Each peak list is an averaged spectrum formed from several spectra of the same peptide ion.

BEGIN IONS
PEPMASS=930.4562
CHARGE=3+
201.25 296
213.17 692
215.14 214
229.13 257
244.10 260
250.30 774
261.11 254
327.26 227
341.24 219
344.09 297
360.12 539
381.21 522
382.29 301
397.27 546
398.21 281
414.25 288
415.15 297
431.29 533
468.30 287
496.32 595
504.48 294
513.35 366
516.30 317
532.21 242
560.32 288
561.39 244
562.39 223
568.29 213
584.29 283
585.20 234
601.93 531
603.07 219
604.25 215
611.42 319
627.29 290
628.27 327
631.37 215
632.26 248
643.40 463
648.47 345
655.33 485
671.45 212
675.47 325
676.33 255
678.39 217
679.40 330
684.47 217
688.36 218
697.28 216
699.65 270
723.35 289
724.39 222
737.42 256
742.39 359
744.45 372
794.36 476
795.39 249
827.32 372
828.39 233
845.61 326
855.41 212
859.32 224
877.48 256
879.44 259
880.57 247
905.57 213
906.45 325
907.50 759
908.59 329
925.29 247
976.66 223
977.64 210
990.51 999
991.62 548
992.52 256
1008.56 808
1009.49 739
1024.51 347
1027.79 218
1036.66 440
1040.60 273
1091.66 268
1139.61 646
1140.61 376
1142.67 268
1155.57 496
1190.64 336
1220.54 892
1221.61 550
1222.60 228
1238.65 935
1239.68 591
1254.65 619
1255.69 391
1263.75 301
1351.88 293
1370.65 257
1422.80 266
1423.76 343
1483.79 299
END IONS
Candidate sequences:
  YPLADYALTPDMAIVDANL[Label:13C(6)]VM[Oxidation]DMPK | 40%
  YPLADYALTPDMAIVDANL[Label:13C(6)]VMDM[Oxidation]PK | 30%
  YPLADYALTPDM[Oxidation]AIVDANL[Label:13C(6)]VMDMPK | 25%
From protein: Bifunctional aldehyde-alcohol dehydrogenase AdhE (adhE, P0A9Q7)
Location: 620-644
Peak assignments (best match):
m/z 244.10: y2
m/z 261.11: b2
m/z 560.32: b5
m/z 684.47: y12++
m/z 723.35: b6
m/z 794.36: b7
m/z 795.39: b7 isotope
m/z 855.41: y7
m/z 879.44: a8
m/z 907.50: b8
m/z 908.59: b8 isotope
m/z 990.51: b9-H2O
m/z 991.62: b9-H2O isotope
m/z 1008.56: b9
m/z 1027.79: b19++
m/z 1040.60: y9
m/z 1155.57: y10
m/z 1220.54: b11
m/z 1221.61: b11 isotope
m/z 1254.65: y11
m/z 1255.69: y11 isotope
m/z 1422.80: b13

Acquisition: Taxon: Escherichia coli. Dissociation method: HCD. The fragment scans are low resolution (about ±0.5 m/z).